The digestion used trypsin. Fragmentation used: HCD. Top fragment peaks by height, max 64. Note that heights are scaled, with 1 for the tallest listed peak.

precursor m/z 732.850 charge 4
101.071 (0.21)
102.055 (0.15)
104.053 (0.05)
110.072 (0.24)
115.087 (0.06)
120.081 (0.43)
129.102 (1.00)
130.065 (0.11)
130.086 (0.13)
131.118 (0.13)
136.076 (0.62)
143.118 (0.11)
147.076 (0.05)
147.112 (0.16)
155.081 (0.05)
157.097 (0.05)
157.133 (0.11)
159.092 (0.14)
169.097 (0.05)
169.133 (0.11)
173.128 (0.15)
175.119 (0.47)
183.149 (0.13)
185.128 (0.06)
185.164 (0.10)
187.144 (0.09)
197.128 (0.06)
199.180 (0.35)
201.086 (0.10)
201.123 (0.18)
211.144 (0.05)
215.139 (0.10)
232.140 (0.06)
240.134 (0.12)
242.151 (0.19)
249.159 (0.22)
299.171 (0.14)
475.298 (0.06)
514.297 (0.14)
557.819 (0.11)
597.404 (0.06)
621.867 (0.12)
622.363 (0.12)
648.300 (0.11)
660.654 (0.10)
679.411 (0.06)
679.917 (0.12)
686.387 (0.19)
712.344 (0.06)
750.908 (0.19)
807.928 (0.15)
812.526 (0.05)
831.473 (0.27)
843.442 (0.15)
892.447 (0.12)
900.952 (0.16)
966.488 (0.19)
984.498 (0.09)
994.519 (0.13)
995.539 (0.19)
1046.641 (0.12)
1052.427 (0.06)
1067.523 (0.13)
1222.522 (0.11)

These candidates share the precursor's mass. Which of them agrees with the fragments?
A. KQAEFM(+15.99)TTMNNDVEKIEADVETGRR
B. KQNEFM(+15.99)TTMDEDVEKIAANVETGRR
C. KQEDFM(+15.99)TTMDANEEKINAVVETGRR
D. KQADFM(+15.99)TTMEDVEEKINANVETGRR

KQEDFM(+15.99)TTMDANEEKINAVVETGRR, candidate C. b and y ions matched in the spectrum: 2 for A, 3 for B, 12 for C and 3 for D.

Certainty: 0.95
Assignments:
175.119: y1
120.081: b2-H2O²⁺
101.071: immonium Q
686.387: y12²⁺
966.488: y17²⁺
750.908: y13²⁺
900.952: y16²⁺
102.055: immonium E
807.928: y14²⁺
843.442: y15²⁺
299.171: internal INA
130.086: y3³⁺
1067.523: y19²⁺
892.447: y16-NH3²⁺
240.134: b2-NH3
622.363: y11²⁺ iso1
621.867: y11²⁺
557.819: y10²⁺
648.300: b5
104.053: immonium M